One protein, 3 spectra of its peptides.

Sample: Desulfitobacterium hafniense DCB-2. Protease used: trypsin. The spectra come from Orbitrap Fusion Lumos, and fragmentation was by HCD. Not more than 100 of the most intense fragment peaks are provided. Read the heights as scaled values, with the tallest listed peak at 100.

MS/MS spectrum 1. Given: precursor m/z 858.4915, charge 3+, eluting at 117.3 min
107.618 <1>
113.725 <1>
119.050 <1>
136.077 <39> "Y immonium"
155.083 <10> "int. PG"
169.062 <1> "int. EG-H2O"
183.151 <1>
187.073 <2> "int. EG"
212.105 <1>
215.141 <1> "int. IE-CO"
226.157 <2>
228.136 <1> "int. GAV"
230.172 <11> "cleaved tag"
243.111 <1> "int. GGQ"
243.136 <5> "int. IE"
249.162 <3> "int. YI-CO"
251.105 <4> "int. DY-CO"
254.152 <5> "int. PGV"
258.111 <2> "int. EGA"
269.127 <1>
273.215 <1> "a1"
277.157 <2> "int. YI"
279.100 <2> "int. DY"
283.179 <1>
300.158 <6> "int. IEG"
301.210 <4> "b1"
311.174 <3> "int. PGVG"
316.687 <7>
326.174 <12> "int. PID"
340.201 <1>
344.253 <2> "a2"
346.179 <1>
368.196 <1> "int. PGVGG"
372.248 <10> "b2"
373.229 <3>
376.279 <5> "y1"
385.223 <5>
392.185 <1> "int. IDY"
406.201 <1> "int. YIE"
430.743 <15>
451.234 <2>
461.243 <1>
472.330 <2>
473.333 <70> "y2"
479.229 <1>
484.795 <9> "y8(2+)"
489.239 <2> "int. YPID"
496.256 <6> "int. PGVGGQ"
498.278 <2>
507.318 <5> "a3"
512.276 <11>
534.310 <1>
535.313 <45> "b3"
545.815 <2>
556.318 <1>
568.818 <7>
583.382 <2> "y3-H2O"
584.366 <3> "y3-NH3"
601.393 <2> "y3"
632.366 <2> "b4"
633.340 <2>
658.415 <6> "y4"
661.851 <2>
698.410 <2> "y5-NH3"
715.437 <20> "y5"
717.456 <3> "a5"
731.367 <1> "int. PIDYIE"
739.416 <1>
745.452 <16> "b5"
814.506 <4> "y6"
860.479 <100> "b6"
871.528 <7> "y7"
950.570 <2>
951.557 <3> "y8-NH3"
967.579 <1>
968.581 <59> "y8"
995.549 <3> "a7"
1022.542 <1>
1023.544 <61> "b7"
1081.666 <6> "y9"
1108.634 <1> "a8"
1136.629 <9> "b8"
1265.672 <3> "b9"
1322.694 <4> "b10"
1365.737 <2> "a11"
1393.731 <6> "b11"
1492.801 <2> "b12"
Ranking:
1. (+229.16)-AAYPIDYIEGAVIPGVGGQPK(+229.16) (prob. 0.99)

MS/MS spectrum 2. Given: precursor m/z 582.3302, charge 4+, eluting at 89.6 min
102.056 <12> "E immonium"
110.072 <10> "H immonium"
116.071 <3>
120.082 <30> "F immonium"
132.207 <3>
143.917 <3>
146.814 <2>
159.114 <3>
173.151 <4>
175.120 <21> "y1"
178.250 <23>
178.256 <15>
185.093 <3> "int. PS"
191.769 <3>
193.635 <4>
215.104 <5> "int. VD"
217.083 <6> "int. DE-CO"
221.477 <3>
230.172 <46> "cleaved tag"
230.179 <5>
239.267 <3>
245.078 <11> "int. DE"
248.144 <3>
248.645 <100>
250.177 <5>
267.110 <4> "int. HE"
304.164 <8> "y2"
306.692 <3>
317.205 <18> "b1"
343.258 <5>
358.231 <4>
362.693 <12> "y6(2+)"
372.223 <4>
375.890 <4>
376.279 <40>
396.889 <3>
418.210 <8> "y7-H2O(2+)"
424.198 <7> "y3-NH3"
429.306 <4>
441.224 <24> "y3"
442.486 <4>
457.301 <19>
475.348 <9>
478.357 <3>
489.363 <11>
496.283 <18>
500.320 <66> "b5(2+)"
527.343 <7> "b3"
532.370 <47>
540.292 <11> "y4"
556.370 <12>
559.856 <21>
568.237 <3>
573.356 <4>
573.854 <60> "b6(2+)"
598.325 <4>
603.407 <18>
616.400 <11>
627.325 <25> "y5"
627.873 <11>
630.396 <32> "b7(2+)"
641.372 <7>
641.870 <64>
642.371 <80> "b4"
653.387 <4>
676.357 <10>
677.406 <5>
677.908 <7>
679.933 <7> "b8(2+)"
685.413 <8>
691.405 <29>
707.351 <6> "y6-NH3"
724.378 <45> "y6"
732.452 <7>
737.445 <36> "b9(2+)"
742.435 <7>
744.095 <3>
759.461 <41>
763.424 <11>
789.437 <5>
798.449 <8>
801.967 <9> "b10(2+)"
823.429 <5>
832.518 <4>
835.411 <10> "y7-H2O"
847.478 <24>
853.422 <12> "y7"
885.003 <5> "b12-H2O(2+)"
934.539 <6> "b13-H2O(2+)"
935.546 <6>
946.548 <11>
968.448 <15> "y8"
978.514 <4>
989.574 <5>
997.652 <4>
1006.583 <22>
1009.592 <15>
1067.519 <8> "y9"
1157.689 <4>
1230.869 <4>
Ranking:
1. (+229.16)-SPLDK(+229.16)FIVDEPSVHER (prob. 0.99)

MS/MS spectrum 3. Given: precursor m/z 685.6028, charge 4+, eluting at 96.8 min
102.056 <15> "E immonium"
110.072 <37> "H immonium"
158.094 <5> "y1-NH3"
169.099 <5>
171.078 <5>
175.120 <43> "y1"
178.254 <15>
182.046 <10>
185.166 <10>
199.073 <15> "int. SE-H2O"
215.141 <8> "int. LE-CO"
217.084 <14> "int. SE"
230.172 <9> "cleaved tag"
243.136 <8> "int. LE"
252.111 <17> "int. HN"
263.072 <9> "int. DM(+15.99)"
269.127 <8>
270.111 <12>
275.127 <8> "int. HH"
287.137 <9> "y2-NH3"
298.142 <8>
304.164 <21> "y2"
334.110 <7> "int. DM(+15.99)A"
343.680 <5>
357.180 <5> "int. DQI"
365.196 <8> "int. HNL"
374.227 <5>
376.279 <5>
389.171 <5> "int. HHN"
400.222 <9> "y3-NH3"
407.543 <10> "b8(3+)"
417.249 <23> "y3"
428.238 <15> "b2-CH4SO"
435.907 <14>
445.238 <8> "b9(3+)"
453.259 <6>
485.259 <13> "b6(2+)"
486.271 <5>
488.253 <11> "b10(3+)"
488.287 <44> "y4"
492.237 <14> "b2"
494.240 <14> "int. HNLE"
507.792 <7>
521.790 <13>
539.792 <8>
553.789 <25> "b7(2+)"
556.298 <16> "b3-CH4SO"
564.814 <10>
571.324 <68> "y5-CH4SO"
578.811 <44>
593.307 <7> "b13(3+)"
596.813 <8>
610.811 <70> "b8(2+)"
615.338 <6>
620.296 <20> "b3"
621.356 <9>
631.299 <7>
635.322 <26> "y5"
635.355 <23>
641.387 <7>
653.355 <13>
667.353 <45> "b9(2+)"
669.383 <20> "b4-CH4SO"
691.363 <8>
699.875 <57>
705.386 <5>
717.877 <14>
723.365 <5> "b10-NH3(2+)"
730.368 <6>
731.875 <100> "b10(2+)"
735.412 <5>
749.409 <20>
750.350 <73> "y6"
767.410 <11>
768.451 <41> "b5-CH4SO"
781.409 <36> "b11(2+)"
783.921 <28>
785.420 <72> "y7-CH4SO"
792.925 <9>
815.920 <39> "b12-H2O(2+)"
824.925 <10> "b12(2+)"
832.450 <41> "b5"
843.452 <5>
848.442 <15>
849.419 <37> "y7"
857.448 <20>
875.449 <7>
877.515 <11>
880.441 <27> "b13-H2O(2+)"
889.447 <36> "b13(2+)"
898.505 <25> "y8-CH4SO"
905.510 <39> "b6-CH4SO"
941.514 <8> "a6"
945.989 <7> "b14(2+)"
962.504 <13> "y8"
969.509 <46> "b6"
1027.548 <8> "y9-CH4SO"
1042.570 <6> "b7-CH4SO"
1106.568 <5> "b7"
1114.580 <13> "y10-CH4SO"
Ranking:
1. (+229.16)-M(+15.99)DQIVHHNLEVSELVDM(+15.99)ALER (prob. 0.99)

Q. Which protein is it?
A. Phosphoenolpyruvate carboxykinase (ATP) (pckA, B8FZX0).

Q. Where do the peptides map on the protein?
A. MDQIVHHNLEVSELVDMALER (1-21), SPLDKFIVDEPSVHER (43-58), AAYPIDYIEGAVIPGVGGQPK (306-326).

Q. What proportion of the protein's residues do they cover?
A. The coverage comes to 58 of 513 residues, or 11%.